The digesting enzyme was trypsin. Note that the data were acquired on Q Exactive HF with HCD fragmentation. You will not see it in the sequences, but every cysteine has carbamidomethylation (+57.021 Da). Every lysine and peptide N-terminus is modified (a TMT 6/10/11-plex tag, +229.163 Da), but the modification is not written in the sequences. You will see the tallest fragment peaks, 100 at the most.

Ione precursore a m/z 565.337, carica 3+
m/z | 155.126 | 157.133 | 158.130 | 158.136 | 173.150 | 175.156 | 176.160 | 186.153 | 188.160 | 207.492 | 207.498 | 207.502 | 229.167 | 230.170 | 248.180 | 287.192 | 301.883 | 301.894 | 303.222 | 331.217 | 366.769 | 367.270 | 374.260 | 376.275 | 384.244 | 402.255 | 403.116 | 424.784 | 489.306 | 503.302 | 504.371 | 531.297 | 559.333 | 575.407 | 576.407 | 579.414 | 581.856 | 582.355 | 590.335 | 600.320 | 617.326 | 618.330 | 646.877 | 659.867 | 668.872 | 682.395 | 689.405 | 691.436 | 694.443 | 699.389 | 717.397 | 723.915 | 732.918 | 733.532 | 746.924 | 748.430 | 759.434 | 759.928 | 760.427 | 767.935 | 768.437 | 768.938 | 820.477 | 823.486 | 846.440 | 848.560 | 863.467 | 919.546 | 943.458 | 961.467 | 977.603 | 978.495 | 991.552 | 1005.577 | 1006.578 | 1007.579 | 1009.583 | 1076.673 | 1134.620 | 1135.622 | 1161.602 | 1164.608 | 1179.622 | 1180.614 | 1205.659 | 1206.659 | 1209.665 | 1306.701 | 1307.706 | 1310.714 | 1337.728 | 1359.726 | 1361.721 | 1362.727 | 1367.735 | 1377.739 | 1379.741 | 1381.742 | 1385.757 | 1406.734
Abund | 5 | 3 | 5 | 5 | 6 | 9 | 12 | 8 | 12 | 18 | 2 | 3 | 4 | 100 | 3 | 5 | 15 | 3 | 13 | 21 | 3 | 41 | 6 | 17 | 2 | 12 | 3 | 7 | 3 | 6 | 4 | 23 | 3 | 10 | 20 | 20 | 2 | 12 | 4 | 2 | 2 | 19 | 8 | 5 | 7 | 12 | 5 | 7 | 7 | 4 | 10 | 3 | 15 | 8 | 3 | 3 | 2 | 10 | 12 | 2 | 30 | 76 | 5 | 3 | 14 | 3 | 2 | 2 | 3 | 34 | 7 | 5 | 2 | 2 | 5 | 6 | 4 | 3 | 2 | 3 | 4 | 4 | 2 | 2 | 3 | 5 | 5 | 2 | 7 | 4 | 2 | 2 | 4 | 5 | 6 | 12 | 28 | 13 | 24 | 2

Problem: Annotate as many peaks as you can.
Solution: 376.28 y1; 733.53 y2; 367.27 y2^2+; 848.56 y3; 424.78 y3^2+; 977.60 y4; 489.31 y4^2+; 1076.67 y5; 582.36 y6^2+; 646.88 y7^2+; 682.40 y8^2+; 331.22 b1; 402.26 b2; 531.30 b3; 618.33 b4; 717.40 b5; 846.44 b6; 961.47 b7; 659.87 b8^2+; 384.24 b2-H2O; 600.32 b4-H2O; 699.39 b5-H2O; 943.46 b7-H2O; 303.22 a1; 374.26 a2; 503.30 a3; 590.34 a4; 689.41 a5; 559.33 parent-H2O^3+; 230.17 whole tag

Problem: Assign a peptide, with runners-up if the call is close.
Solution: TAESVEDKK
Conf.: firm, 99%
Close rivals: nothing close

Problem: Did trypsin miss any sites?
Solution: Total missed: 1 (after K8).

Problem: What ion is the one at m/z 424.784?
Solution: Peak m/z 424.784 -> y3^2+: the last 3 residues (DKK), charge 2+.

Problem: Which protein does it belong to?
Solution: Titin (Ttn, A0A5K1VVQ9), residues 34758 to 34766.

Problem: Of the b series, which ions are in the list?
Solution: b1, b2, b3, b4, b5, b6, b7 and b8.